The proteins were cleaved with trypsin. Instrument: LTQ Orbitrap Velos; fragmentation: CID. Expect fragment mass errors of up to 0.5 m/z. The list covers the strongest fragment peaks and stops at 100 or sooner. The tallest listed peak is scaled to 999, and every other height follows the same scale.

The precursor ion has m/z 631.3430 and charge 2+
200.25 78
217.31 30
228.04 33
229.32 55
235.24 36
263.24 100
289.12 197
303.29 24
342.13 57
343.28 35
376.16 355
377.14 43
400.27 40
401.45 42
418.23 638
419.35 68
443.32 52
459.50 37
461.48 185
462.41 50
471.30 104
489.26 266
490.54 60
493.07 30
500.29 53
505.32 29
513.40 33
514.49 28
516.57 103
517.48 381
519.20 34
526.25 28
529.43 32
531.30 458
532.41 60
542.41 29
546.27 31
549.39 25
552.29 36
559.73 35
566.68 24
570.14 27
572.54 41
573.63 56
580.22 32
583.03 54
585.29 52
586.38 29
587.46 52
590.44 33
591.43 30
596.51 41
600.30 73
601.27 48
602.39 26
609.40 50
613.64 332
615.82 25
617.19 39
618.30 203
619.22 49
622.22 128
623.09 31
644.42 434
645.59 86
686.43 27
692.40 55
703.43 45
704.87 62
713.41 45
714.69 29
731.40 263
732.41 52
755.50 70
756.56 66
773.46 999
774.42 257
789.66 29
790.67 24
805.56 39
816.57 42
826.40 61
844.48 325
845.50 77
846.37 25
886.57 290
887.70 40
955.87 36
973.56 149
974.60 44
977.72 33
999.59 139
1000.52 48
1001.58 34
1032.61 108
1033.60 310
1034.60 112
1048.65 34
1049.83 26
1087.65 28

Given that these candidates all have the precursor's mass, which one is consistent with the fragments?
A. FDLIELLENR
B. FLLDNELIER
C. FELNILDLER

FDLIELLENR, listed as A.

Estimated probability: 99%
Matched peaks:
* 289.12 = y2
* 418.23 = y3
* 531.30 = y4
* 644.42 = y5
* 773.46 = y6
* 886.57 = y7
* 999.59 = y8
* 263.24 = b2
* 376.16 = b3
* 489.26 = b4
* 618.30 = b5
* 731.40 = b6
* 844.48 = b7
* 973.56 = b8
* 1087.65 = b9
* 755.50 = y6-H2O
* 471.30 = b4-H2O
* 600.30 = b5-H2O
* 713.41 = b6-H2O
* 826.40 = b7-H2O
* 622.22 = p-H2O^2
* 377.14 = b3+i
* 419.35 = y3+i
* 532.41 = y4+i
* 619.22 = b5+i
* 645.59 = y5+i
* 732.41 = b6+i
* 774.42 = y6+i
* 845.50 = b7+i
* 887.70 = y7+i
* 974.60 = b8+i
* 1000.52 = y8+i